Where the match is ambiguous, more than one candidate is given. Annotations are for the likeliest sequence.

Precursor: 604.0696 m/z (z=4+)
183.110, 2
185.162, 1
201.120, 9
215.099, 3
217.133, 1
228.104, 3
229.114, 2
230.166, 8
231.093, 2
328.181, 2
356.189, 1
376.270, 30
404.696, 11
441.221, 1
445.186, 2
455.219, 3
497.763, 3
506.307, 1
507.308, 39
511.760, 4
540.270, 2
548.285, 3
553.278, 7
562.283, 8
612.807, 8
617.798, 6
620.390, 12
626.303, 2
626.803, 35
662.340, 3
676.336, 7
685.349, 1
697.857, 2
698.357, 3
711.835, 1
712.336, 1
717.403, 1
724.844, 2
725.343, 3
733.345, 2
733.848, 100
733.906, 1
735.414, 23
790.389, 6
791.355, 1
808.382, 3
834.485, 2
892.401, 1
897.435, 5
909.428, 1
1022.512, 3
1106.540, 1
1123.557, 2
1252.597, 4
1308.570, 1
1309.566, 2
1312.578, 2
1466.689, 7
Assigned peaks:
733.85,b10^2+
507.31,y2
626.80,b8^2+
376.27,y1
735.41,y4
620.39,y3
404.70,b4^2+
201.12,int(EV-CO)
230.17,intact tag
562.28,b7^2+
553.28,b7-H2O^2+
676.34,b9^2+
1466.69,b10
617.80,b8-H2O^2+
790.39,b11^2+
897.44,b13^2+
1252.60,b8
511.76,b6^2+
808.38,b4
215.10,int(VD)
455.22,b5^2+
725.34,b10-H2O^2+ isotope
1022.51,b6
724.84,b10-H2O^2+
229.11,int(EV)
231.09,int(TE)
834.49,y5
1123.56,b7
445.19,int(TEVD)
328.18,int(VDL)
892.40,b5-NH3
717.40,y4-H2O
909.43,b5
791.36,b4-NH3
1106.54,b7-NH3
Proposed sequence: (tmt)-FRC(cam)DTLTEVDLVDLMK(tmt)
Estimated confidence: 0.99
PTMs: a TMT 6/10/11-plex tag on the N-terminus, carbamidomethylation on C3 and a TMT 6/10/11-plex tag on K16; Theoretical neutral mass: 2412.2798 Da; Precursor mass error: -12.6 ppm; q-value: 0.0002; Protein's organism: Mus musculus

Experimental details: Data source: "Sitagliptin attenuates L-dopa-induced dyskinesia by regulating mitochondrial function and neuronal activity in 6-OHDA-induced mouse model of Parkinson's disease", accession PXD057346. The biological material was derived from Mus musculus. Conditions of this sample: run type: fraction series; material: striatum; mixed conditions: vehicle + L-dopa and sitagliptin + L-dopa; fraction: fraction 05. Protease used: trypsin. The peptide ions were fragmented by HCD; the mass spectrometer was Orbitrap Exploris 240.